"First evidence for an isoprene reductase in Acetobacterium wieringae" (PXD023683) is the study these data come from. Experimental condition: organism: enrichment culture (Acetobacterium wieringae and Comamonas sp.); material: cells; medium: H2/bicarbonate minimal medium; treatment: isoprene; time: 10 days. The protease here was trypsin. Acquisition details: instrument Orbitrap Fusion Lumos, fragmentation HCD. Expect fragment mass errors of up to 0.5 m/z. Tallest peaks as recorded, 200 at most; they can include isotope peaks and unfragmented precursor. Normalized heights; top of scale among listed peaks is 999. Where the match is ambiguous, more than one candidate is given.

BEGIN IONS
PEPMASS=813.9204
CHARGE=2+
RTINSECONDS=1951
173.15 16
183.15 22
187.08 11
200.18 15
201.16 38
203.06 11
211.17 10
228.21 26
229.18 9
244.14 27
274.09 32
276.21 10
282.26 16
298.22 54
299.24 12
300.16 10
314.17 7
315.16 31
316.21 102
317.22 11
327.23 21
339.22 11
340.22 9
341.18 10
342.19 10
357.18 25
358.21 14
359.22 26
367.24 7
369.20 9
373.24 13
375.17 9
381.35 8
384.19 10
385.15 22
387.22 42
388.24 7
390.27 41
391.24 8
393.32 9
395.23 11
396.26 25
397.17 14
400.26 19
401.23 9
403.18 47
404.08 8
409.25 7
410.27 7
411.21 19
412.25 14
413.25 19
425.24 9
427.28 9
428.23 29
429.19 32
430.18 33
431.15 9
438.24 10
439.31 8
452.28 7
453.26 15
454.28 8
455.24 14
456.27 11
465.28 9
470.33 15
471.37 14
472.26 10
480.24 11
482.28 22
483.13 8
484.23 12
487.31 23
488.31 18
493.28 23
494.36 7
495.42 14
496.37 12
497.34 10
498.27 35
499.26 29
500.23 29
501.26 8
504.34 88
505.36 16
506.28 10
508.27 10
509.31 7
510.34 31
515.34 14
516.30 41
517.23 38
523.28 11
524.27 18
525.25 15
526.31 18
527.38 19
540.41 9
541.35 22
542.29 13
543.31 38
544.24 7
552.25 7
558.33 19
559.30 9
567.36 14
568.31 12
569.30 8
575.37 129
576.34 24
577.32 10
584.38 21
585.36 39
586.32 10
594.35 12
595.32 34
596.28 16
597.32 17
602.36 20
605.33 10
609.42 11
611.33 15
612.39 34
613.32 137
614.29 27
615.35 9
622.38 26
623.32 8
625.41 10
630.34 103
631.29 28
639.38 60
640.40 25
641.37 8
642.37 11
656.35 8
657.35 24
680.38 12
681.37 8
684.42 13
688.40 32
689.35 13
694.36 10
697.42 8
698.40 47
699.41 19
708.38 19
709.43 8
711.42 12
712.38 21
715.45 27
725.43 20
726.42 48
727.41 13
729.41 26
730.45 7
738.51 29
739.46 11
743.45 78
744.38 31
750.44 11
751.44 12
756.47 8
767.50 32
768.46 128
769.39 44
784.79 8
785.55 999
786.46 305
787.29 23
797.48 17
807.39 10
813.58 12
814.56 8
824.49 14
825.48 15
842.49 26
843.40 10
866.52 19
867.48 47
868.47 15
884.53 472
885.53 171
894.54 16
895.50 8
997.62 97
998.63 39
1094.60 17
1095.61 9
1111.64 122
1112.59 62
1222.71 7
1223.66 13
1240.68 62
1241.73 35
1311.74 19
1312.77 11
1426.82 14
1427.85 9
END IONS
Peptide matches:
  LSDAENIVPLANNEK - 99%
Molecular formula: C69H115N19O26 | Calculated mass: 1625.8261 Da | Bonds covered: 11 of 14 | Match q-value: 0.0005
Peak identities:
183.15 → b2-H2O+
201.16 → b2+
298.22 → b3-H2O+
316.21 → b3+
359.22 → a4+
387.22 → b4+
388.24 → b4+ 13C
390.27 → y3+
391.24 → y3+ 13C
487.31 → y4-NH3+
498.27 → b5-H2O+
504.34 → y4+
505.36 → y4+ 13C
516.30 → b5+
575.37 → y5+
576.34 → y5+ 13C
613.32 → b6-NH3+
614.29 → b6-NH3+ 13C
630.34 → b6+
631.29 → b6+ 13C
688.40 → y6+
689.35 → y6+ 13C
715.45 → a7+
726.42 → b7-NH3+
727.41 → b7-NH3+ 13C
743.45 → b7+
744.38 → b7+ 13C
767.50 → y7-H2O+
768.46 → y7-NH3+
769.39 → y7-NH3+ 13C
785.55 → y7+
786.46 → y7+ 13C
842.49 → b8+
843.40 → b8+ 13C
867.48 → y8-NH3+
868.47 → y8-NH3+ 13C
884.53 → y8+
885.53 → y8+ 13C
997.62 → y9+
998.63 → y9+ 13C
1111.64 → y10+
1112.59 → y10+ 13C
1240.68 → y11+
1241.73 → y11+ 13C